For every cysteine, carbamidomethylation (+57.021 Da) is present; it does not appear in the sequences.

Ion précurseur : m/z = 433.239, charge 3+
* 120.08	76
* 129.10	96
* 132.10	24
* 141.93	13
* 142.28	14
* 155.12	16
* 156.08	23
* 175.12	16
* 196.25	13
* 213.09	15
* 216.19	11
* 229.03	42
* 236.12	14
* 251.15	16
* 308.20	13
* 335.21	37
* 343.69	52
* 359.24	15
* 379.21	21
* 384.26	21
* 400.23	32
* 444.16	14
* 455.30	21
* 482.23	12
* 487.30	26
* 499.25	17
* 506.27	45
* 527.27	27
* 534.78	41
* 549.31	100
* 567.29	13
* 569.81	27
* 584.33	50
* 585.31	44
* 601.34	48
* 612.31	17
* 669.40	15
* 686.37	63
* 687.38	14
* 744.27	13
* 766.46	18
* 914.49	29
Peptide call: KTGPN(deam)LHGLFGR, confident
Theoretical neutral mass: 1296.6939 Da | Explained intensity: 47% | Backbone bonds with an ion: 9 of 11 | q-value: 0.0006 | Precursor neutral mass: 1296.695 Da
Ion assignments: immonium F (120.08); y1 (175.12); int(PN(deam)) (213.09); int(LH) (251.15); y6^2 (343.69); y3 (379.21); y7^2 (400.23); b5-NH3 (482.23); b5 (499.25); y9^2 (506.27); y10^2 (534.78); y5 (549.31); y11^2 (585.31); y6 (686.37); y8 (914.49)

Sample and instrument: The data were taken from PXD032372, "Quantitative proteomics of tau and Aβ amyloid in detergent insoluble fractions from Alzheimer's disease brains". Taxonomy: Homo sapiens. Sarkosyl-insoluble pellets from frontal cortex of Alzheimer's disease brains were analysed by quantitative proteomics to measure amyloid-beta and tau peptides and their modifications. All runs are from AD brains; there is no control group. Sample conditions: material: frontal cortex; clinical group: Alzheimer's disease. Digest: Lys-N. Instrument = Orbitrap Eclipse; fragmentation = HCD.